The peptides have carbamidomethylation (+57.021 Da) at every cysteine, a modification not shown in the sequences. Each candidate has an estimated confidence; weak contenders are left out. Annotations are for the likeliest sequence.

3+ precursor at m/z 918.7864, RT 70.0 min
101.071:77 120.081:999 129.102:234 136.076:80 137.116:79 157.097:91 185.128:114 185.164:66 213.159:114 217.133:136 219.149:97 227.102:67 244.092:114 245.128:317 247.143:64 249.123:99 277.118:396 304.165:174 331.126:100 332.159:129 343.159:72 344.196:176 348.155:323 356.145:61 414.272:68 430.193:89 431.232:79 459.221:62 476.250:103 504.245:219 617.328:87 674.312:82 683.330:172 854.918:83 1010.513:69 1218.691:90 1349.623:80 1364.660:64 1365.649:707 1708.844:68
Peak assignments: 1010.513 y8, 1365.649 y11, 683.330 y11++, 1708.844 y14, 854.918 y14++, 157.097 b2, 304.165 b3, 504.245 b5, 617.328 b6, 137.116 y1-H2O, 129.102 a2, 476.250 a5, 185.128 int. AI, 185.164 int. IV-CO, 213.159 int. IV, 217.133 int. PF-CO, 219.149 int. VF-CO, 227.102 int. PE, 244.092 int. DQ, 245.128 int. PF, 247.143 int. VF, 249.123 int. FE-CO, 277.118 int. FE, 331.126 int. DQS, 332.159 int. SPF, 343.159 int. VDQ, 344.196 int. PFV, 348.155 int. FEA, 356.145 int. PEE, 430.193 int. VDQS, 101.071 immonium Q, 120.081 immonium F
What it could be:
1. GVFEAIVDQSPFVPEETMEEQK[+8.0142]TK[+8.0142] - fairly high
Modified residues: a heavy SILAC label on K22 and a heavy SILAC label on K24
Chemical formula: C109[13C]12H188N24[15N]4O42S
Backbone bonds with an ion: 7 of 23

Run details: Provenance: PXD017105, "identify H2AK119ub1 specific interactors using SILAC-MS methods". Origin (species): Homo sapiens. Conditions of this sample: strain: HEK293T; material: nuclear extract pull-down; extract: mononucleosome pull-down, in-gel digest; bait: H2AK119ub1 mononucleosome and unmodified H2A mononucleosome mixed. Proteolysis was carried out with trypsin. Fragmentation: HCD; instrument: Q Exactive.